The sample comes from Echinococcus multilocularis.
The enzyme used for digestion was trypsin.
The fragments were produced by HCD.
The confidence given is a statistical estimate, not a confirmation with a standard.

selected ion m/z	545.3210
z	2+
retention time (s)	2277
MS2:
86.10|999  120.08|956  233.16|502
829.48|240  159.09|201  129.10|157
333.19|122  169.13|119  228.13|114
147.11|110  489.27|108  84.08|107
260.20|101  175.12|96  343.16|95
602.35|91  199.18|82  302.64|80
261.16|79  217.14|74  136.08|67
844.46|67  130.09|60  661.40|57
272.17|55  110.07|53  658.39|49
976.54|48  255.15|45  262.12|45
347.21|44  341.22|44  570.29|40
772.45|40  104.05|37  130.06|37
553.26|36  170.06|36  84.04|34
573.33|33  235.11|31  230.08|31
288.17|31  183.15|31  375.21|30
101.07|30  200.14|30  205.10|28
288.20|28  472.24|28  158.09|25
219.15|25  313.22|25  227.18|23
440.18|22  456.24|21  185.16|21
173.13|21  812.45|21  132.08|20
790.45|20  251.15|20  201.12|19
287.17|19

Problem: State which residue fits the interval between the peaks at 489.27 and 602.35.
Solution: Taking the difference yields 113.08, in agreement with leucine or isoleucine (L/I), residue mass 113.08.

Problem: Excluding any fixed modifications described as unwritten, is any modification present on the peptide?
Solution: Nope.

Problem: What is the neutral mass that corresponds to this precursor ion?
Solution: Evaluating 2 × (m/z − 1.00728) gives 1088.627 Da.

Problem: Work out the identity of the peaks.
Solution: 86.10 = L/I immonium | 120.08 = F immonium | 233.16 = a2 | 829.48 = y8 | 129.10 = y1-18 | 228.13 = int IN | 147.11 = y1 | 489.27 = y4 | 84.08 = K-17 immonium | 260.20 = y2 | 343.16 = int IND | 602.35 = y5 | 199.18 = int LI-28 | 261.16 = b2 | 130.09 = y1-17 | 976.54 = y9 | 262.12 = int FGG | 341.22 = int LIN | 772.45 = y7 | 230.08 = int ND | 205.10 = int FG | 472.24 = y4-17 | 227.18 = int LI | 456.24 = int LIND | 812.45 = y8-17

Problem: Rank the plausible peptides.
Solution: LFGGLINDIK
Match confidence: 99%